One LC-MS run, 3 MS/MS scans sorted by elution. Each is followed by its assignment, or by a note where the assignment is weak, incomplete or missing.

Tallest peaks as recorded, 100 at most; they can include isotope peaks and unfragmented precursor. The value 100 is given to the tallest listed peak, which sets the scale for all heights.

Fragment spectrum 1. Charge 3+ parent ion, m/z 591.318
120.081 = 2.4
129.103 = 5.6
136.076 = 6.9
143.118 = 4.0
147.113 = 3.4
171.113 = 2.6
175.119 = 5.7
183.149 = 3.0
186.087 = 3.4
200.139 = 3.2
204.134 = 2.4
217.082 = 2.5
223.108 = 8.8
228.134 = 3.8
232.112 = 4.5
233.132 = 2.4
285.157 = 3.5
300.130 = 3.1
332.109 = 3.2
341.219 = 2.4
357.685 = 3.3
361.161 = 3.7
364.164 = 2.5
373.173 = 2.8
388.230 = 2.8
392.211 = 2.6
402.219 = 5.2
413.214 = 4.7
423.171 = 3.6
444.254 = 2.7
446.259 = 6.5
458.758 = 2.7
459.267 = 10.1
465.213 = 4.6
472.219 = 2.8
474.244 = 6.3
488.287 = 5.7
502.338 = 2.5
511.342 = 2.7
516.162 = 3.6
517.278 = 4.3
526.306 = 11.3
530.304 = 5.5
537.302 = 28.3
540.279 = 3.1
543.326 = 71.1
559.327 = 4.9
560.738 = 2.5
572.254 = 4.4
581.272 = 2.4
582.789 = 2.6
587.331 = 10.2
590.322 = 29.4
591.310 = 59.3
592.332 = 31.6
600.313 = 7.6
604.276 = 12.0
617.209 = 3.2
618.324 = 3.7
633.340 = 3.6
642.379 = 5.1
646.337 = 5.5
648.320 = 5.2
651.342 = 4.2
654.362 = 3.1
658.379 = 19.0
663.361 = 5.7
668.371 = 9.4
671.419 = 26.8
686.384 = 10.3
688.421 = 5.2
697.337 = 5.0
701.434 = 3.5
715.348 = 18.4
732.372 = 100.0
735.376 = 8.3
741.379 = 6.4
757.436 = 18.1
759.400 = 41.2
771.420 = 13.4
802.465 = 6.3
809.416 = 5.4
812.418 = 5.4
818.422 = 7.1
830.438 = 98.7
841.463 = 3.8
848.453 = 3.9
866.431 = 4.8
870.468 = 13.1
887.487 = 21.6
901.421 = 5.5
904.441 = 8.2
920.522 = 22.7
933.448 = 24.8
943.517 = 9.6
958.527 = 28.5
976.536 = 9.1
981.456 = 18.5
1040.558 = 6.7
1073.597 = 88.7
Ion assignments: y1 (147.113) | y4 (446.259) | y6 (646.337) | y9 (887.487) | y9++ (444.254) | y10 (958.527) | y16++ (771.420) | b2 (228.134) | b3 (285.157) | b4 (413.214) | b5 (526.306) | y1-H2O (129.103) | y9-NH3 (870.468) | y11-NH3 (1040.558) | a2 (200.139) | prec+++ (590.322)
Rank 1: LNGQLADVAAVAAELADK selected as M+3 (0.45)
Observed mass: 1770.932 Da (M+3 peak)

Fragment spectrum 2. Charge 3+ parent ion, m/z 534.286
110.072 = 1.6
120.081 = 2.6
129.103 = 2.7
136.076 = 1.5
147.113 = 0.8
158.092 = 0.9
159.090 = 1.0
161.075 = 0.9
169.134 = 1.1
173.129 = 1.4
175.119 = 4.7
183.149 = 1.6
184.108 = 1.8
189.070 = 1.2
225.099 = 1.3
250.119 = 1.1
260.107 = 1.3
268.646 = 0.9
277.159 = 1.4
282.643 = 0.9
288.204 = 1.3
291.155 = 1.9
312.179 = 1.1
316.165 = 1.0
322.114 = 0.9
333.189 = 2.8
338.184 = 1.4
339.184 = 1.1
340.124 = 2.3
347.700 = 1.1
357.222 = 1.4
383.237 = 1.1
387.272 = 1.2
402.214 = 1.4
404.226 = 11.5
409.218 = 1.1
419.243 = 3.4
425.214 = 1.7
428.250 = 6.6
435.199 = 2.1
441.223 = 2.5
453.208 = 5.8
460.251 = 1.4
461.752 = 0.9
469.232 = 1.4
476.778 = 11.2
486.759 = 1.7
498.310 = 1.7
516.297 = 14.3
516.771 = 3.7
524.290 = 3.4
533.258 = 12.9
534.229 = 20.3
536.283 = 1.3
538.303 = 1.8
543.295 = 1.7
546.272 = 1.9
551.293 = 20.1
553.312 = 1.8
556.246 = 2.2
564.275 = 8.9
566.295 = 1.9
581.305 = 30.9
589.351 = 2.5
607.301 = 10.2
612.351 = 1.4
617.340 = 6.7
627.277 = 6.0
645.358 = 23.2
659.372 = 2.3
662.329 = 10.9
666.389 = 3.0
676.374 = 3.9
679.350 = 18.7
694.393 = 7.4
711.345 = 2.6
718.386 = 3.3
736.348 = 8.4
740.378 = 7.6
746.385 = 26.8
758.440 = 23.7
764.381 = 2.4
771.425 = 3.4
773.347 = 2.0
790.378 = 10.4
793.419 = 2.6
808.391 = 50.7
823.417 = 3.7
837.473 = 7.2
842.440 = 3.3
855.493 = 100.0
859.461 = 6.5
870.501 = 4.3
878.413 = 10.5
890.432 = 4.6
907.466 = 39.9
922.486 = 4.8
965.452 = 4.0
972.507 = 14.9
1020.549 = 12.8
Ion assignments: y1 (175.119) | y2 (312.179) | y3 (441.223) | y4 (556.246) | y5 (627.277) | y6 (740.378) | b3 (357.222) | b5 (617.340) | b6 (746.385) | b7 (859.461) | y1-NH3 (158.092) | y8-NH3 (965.452) | y9-H2O++ (564.275) | b7-NH3 (842.440) | a6 (718.386) | H immonium (110.072) | Y immonium (136.076)
Rank 1: RLSPYEILADEHR selected as M+2 (0.90)
Modified residues: none
Intensity explained: 13%
Observed mass: 1599.836 Da (M+2 peak)

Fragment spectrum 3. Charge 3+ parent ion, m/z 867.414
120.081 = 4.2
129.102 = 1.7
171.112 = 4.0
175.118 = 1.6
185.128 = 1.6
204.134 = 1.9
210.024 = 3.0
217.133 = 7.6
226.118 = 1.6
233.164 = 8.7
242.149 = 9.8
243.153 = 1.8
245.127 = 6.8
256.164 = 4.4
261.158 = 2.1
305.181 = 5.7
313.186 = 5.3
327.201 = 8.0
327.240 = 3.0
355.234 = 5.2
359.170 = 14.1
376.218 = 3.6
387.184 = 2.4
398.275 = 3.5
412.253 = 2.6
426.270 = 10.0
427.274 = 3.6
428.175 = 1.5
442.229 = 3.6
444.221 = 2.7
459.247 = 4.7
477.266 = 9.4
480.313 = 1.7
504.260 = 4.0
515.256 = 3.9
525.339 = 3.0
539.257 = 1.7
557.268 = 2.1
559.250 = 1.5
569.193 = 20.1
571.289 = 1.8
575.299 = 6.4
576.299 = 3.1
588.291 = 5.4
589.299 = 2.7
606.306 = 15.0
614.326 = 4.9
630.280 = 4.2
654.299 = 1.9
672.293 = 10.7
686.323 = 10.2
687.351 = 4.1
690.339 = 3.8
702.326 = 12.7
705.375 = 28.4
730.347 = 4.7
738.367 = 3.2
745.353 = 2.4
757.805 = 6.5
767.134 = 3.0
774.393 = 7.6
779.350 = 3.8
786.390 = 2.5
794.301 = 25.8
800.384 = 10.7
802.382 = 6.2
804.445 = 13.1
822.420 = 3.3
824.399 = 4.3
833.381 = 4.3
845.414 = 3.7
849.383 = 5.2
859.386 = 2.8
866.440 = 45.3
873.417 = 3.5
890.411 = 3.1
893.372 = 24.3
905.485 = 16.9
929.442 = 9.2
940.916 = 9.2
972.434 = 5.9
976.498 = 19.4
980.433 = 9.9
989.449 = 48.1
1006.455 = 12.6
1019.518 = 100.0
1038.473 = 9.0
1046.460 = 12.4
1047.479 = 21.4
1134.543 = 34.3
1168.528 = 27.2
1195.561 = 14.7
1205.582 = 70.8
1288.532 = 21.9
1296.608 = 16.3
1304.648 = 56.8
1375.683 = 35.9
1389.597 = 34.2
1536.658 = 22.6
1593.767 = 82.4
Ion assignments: y1 (175.118) | y3 (459.247) | y5 (702.326) | y9 (1195.561) | y10 (1296.608) | y13 (1593.767) | b6 (569.193) | b8 (794.301) | b9 (893.372) | b10 (1006.455) | y14-NH3++ (845.414) | F immonium (120.081)
Rank 1: HDSGGDPQVIPSLTFAQFQDFHR selected as M+1 (0.90)
Modified residues: none
Intensity explained: 19%
Observed mass: 2599.220 Da (M+1 peak)

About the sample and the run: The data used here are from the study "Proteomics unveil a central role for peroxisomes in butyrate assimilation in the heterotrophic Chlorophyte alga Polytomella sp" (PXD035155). The sample was taken from Polytomella sp. SAG 198.80. Recorded for this sample: strain: SAG 198.80; material: cells; medium: HBP medium with butyrate (1 gC/L); time: exponential growth phase. Digestion protease: trypsin. Data acquired on Q Exactive HF.